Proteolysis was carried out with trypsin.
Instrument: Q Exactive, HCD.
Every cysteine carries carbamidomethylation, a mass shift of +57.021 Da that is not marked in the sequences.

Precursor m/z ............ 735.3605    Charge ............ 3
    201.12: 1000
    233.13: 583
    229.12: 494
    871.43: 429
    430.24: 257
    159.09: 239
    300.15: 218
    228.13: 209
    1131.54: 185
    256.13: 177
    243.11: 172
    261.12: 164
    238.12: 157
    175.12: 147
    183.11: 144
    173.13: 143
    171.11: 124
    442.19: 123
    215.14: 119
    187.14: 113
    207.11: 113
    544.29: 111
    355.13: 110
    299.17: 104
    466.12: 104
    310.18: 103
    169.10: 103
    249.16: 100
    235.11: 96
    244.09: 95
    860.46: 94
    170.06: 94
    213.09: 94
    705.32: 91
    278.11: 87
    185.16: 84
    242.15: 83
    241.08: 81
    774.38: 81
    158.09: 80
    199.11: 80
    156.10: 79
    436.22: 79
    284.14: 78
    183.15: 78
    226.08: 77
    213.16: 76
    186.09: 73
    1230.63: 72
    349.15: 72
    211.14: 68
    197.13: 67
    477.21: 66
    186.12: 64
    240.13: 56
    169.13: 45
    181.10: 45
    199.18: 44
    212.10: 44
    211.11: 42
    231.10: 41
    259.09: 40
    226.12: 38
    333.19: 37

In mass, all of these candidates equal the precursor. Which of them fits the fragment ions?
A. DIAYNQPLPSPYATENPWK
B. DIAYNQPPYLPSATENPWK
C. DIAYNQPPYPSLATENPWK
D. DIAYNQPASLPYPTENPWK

(D)
Matches (b and y ions) = 8 for A, 8 for B, 8 for C and 10 for D.

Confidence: 99%
Labelled peaks: 159.09 immonium W | 201.12 a2 | 207.11 y3-NH3(2+) | 211.11 b2-H2O | 229.12 b2 | 238.12 internal-PAS-H2O | 256.13 internal-PAS | 300.15 b3 | 333.19 y2 | 349.15 internal-AYN | 430.24 y3 | 436.22 y7(2+) | 442.19 internal-PTEN | 477.21 internal-AYNQ | 544.29 y4 | 705.32 b6 | 774.38 y6 | 871.43 y7 | 1131.54 y9